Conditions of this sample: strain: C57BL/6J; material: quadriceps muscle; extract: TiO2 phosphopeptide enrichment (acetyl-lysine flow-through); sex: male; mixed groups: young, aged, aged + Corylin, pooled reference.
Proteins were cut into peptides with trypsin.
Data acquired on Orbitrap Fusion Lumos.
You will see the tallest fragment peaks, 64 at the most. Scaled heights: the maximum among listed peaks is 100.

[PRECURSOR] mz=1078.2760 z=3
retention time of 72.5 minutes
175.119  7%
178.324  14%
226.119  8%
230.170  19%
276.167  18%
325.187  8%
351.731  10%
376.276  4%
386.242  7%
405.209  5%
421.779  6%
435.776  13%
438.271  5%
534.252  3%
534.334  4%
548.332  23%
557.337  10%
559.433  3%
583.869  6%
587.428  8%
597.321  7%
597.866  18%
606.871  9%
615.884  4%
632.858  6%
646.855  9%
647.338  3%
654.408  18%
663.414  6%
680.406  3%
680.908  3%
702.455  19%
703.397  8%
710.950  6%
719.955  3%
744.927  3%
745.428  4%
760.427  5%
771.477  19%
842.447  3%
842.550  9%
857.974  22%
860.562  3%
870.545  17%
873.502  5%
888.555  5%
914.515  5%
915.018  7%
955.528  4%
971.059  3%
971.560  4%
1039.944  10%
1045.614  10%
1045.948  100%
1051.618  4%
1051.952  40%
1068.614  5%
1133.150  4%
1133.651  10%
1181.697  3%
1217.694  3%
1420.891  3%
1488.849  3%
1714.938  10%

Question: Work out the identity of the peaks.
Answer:
ion	m/z
y1	175.119
y2	276.167
y3	405.209
y4	534.252
y5	647.338
y6	760.427
y7	873.502
y8²⁺	615.884
y9²⁺	680.406
y10	1488.849
y10²⁺	744.927
y12	1714.938
y12²⁺	857.974
y13²⁺	914.515
y14²⁺	971.059
y17²⁺	1133.150
b1	587.428
b2	702.455
b2²⁺	351.731
b6²⁺	597.321
b7²⁺	646.855
b8²⁺	703.397
b3-H3PO4	771.477
b3-H3PO4²⁺	386.242
b4-H3PO4	870.545
b4-H3PO4²⁺	435.776
b6-H3PO4²⁺	548.332
b7-H3PO4²⁺	597.866
b8-H3PO4²⁺	654.408
b9-H3PO4	1420.891
b9-H3PO4²⁺	710.950
a1	559.433
parent-H3PO4³⁺	1045.614
PQ internal	226.119
VPQ internal	325.187
PQVL internal	438.271
PEEEK[+229.1629] internal	842.447
PEEEK[+229.1629]L internal	955.528
tag ion	230.170
y9²⁺ M+1	680.908
y10²⁺ M+1	745.428
y13²⁺ M+1	915.018
y14²⁺ M+1	971.560

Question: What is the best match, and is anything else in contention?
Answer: [+229.1629]-K[+229.1629]DS[+79.9663]VPQVLLPEEEK[+229.1629]LIIEETR
Estimated confidence: 0.99